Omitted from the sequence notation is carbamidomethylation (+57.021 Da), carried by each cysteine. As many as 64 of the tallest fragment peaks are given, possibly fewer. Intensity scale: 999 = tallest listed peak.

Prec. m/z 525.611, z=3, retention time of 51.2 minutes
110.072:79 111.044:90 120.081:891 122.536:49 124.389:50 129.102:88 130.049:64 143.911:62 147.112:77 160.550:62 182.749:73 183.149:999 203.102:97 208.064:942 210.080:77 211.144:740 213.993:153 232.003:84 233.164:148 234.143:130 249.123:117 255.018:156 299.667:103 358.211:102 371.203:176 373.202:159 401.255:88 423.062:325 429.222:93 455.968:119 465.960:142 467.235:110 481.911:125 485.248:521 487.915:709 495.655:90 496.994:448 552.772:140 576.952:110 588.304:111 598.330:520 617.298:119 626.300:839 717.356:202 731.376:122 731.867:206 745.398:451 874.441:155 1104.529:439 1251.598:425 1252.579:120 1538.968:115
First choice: IPIFTEEFLNHSK, probability 99%
Mods: none
Molecular formula: C74H111N17O21
Calculated monoisotopic mass: 1573.8140 Da
Matched intensity: 66%
Source protein: High mobility group protein 20A (HMG20A, Q9NP66)
Protein positions: 218-230
Species: Homo sapiens
Residues whose order the peaks leave open: T5-E6
Peak labels:
ion	m/z
a2	183.149
imm. F	120.081
y10 2+	626.300
b2	211.144
y12 3+	487.915
y4	485.248
y5	598.330
y6	745.398
y9	1104.529
y10	1251.598
y3	371.203
y6 2+	373.202
y7	874.441
y9 2+	552.772
y2	234.143
y12 2+	731.376
y10-H2O 2+	617.298
internal FT	249.123
internal PIFTE	588.304
y4-H2O	467.235
y5 2+	299.667
internal PIF	358.211
y1-H2O	129.102
imm. H	110.072
y1	147.112

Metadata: organism=Homo sapiens. Fragmentation was done with HCD.